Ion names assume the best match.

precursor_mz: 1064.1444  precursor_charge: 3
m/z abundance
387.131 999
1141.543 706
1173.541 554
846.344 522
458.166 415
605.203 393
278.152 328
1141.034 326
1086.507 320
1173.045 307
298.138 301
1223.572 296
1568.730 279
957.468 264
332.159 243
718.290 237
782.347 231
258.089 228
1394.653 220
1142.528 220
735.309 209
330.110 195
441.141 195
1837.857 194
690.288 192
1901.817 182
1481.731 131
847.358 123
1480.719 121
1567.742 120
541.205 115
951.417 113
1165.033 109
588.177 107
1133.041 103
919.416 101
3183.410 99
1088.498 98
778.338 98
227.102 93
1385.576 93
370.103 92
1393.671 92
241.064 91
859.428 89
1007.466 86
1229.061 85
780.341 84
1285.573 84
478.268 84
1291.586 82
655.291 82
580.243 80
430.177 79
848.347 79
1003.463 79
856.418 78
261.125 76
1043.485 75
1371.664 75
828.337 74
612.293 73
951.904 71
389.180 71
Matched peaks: 278.152 (y(2) +MK) | 478.268 (y(4) +SI) | 856.418 (y(7) +TYN) | 957.468 (y(8) +T) | 1086.507 (y(9) +E) | 1223.572 (y(10) +H) | 612.293 (y(10)²⁺) | 1393.671 (y(12) +GL) | 1480.719 (y(13) +S) | 1567.742 (y(14) +S) | 1007.466 (y(18)²⁺) | 1173.045 (y(21)²⁺ +PSF) | 258.089 (b(2) +C(+57.02)P) | 387.131 (b(3) +E) | 458.166 (b(4) +A) | 605.203 (b(5) +M(+15.99)) | 718.290 (b(6) +L) | 846.344 (b(7) +Q) | 261.125 (y(2)-NH3) | 1141.034 (y(21)-CH4SO²⁺) | 541.205 (b(5)-CH4SO) | 782.347 (b(7)-CH4SO) | 828.337 (b(7)-H2O) | 430.177 (a(4)) | 690.288 (a(6)) | 227.102 (internal PE) | 298.138 (internal PEA) | 332.159 (internal PSF) | 1141.543 (y(21)-CH4SO²⁺ 13C) | 1173.541 (y(21)²⁺ 13C) | 1481.731 (y(13) 13C)
What it could be:
1) C(+57.02)PEAM(+15.99)LQPSFLGM(+15.99)ESSGLHETTYNSIMK, 99%
Modified residues: carbamidomethylation on C1, oxidation on M5 and oxidation on M13 | Elemental formula: C135H212N34O47S4 | Precursor mass error: -0.4 ppm | Matched intensity: 67% | Backbone bonds with an ion: 16 of 27 | Measured neutral mass: 3189.411 Da | Stretches of unproven order: C1-P2, P8-F10, L11-E14, G17-L18, T22-N24, S25-I26, M27-K28

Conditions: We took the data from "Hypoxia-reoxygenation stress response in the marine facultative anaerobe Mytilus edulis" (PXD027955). The sample was obtained from Mytilus edulis. For digestion, trypsin was used. The instrument was Q Exactive.